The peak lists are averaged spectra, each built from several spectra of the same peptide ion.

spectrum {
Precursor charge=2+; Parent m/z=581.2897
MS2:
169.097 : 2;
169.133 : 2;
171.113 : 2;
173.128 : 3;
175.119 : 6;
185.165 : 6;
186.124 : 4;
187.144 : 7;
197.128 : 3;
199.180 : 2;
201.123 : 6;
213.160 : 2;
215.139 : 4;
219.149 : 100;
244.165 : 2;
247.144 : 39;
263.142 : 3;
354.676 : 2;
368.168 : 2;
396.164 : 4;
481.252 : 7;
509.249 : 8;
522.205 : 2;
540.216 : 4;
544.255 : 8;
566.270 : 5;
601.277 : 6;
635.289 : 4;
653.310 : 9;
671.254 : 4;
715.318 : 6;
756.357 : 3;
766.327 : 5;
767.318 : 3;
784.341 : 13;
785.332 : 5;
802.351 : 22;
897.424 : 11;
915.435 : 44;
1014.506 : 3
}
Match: FVLSNGHGSML
Assignment confidence: confident
Molecular formula: C51H80N14O15S | Bonds covered: 7 of 10 | Order taken from the database: H7-S9, M10-L11
Matched peaks: 173.13 internal-LS-28, 185.17 internal-VL-28, 201.12 internal-LS, 213.16 internal-VL, 219.15 a2, 247.14 b2, 263.14 y2, 396.16 internal-SNGH, 544.26 y5, 601.28 y6, 715.32 y7, 784.34 y8-18, 785.33 y8-17, 802.35 y8, 897.42 y9-18, 915.44 y9, 1014.51 y10

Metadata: Sample from Escherichia coli. The method of fragmentation was HCD.